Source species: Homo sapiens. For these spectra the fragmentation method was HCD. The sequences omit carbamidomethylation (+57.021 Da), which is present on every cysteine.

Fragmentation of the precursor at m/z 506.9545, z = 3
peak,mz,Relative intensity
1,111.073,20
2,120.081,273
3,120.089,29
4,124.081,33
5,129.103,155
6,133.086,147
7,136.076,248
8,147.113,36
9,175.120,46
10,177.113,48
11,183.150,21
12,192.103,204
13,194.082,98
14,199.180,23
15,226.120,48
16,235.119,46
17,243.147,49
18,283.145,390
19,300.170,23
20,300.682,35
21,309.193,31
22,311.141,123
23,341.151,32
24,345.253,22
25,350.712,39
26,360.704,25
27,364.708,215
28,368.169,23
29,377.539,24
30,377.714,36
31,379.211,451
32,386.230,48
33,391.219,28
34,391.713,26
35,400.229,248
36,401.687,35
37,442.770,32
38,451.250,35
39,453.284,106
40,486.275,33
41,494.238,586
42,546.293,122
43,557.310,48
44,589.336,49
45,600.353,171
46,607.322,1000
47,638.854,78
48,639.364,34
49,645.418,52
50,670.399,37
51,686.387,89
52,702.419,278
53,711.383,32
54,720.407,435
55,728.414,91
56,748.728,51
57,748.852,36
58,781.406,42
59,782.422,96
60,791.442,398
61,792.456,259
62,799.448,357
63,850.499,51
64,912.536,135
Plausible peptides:
- NKPLFQALIDGFR	almost certain
Modifications: none; Chemical formula: C71H111N19O18; Calculated monoisotopic mass: 1517.8354 Da; Protein's organism: Homo sapiens
Marked peaks: y5 (607.32), y4 (494.24), y3 (379.21), y6 (720.41), y7 (791.44), b7 (799.45), Imm-F (120.08), b7^2 (400.23), b6^2 (364.71), b5 (600.35), b8 (912.54), b4 (453.28), b7-NH3 (782.42), b6 (728.41), y11^2 (638.85), b2 (243.15), PLFQA internal (557.31), b2-NH3 (226.12), y1 (175.12), PLFQAL internal (670.40), b5^2 (300.68), y8-H2O^2 (451.25), PLFQ internal (486.28), b6-NH3 (711.38), b7-H2O^2 (391.22), b7-NH3^2 (391.71), y6^2 (360.70)